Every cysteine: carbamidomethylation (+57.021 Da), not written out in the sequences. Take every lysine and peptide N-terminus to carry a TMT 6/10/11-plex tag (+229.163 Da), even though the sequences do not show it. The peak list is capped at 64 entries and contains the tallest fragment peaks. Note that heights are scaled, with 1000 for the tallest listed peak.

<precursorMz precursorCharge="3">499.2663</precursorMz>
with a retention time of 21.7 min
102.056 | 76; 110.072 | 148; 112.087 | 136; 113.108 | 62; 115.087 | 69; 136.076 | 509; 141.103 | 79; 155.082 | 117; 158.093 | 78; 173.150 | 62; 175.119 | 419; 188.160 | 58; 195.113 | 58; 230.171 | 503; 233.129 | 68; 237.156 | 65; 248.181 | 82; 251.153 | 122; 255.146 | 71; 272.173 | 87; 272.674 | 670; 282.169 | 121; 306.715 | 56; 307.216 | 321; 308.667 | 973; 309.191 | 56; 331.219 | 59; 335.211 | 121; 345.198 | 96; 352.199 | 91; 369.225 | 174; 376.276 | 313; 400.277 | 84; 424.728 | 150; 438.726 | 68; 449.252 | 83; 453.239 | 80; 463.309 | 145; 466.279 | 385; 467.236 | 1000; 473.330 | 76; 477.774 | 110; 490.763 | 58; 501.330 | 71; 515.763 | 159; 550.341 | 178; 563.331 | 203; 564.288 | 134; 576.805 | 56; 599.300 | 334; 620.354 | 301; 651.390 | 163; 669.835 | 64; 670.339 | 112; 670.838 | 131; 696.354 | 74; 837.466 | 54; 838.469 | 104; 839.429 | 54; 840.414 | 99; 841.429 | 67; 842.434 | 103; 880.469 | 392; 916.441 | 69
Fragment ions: 112.087 = immonium R-NH3 | 136.076 = immonium Y | 155.082 = GP internal | 158.093 = y1-NH3 | 175.119 = y1 | 195.113 = PP internal | 230.171 = cleaved tag | 251.153 = b2^2+ | 255.146 = y2-NH3 | 272.173 = y2 | 282.169 = y5^2+ | 308.667 = b3^2+ | 345.198 = b1 | 352.199 = y3-NH3 | 369.225 = y3 | 438.726 = b5^2+ | 449.252 = y4-NH3 | 466.279 = y4 | 467.236 = b6^2+ | 515.763 = b7^2+ | 563.331 = y5 | 564.288 = b8^2+ | 599.300 = b3-NH3 | 620.354 = y6 | 696.354 = b4-NH3 | 880.469 = y8 | 916.441 = b6-NH3
Top hit: DRDPYGPPPPR, 99%
Modified residues: only the fixed ones | Mass error: -0.8 ppm | Matched intensity: 61% | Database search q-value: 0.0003 | Taxon: Oreochromis niloticus | Precursor neutral mass: 1494.777 Da

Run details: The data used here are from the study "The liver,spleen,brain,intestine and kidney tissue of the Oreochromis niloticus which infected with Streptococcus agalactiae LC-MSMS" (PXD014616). Sample origin: Oreochromis niloticus niloticus. Experimental condition: fraction: 5. Digestion protease: trypsin. Instrument used: Q Exactive. Fragmentation used: HCD.